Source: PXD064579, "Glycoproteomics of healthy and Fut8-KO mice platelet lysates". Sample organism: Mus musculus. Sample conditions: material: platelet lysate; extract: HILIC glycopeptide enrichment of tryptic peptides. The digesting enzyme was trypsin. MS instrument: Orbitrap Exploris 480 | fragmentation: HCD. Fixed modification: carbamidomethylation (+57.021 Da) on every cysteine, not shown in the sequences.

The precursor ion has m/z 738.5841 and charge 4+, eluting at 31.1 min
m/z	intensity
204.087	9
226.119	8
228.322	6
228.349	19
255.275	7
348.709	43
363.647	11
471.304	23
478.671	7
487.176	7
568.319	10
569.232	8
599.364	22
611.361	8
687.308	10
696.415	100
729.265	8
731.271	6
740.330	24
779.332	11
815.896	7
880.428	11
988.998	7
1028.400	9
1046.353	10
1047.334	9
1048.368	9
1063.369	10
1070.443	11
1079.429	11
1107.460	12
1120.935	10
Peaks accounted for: 471.304 (y4), 599.364 (y6 +GA), 696.415 (y7 +P), 348.709 (y7++), 569.232 (b5), 729.265 (b6 +C), 1063.369 (b9 +SCS), 815.896 (y16-NH3++), 226.119 (PGA internal)
Match: (carb)-AHTESCSCSLQQSPHADNTTPGAPARK - uncertain
Precursor neutral mass: 2950.307 Da